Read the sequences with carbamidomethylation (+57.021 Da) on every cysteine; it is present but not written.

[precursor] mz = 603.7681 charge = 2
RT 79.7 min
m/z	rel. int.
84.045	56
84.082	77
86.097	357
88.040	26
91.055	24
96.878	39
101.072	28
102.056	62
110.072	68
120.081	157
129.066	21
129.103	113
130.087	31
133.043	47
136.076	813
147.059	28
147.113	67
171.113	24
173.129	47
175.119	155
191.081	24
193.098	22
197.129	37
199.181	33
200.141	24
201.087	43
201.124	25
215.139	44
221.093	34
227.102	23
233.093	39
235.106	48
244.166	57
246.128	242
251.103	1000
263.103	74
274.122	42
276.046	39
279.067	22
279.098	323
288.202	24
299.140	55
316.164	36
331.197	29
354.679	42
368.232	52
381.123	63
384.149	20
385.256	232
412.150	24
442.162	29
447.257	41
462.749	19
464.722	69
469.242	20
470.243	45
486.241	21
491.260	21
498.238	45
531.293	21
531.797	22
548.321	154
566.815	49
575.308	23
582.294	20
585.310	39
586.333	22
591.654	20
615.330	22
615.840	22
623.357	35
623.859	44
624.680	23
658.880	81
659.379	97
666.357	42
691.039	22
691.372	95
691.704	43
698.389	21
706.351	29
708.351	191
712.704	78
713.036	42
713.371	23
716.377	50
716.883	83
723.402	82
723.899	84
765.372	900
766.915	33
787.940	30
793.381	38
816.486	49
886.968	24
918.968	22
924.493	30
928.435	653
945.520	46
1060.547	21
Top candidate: DYYGCYPLR 99%
Modified residues: only the fixed ones
Calculated monoisotopic mass: 1205.5175 Da
Share of listed intensity explained: 60%
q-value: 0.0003
Taxon: Saccharomyces cerevisiae
Precursor neutral mass: 1205.522 Da
Order taken from the database: D1-Y2
Peak identities: imm(L/I) = 86.10; a(1) = 88.04; imm(C(cam)) = 133.04; imm(Y) = 136.08; y(1) = 175.12; internal YG-CO = 193.10; internal YG = 221.09; a(2) = 251.10; b(2) = 279.10; y(2) = 288.20; y(5)++ = 354.68; y(3)-NH3 = 368.23; internal YGC = 381.12; y(3) = 385.26; b(3) = 442.16; y(7)++ = 464.72; y(4)-NH3 = 531.29; y(4) = 548.32; y(5) = 708.35; y(6) = 765.37; y(7) = 928.44

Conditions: Origin (species): Saccharomyces cerevisiae. Experimental condition: treatment: anti-FLAG pull-down (bait Xrn1-FLAG); extract: SDS-PAGE in-gel tryptic digest. Proteolytic enzyme: trypsin. Measured on Q Exactive (HCD).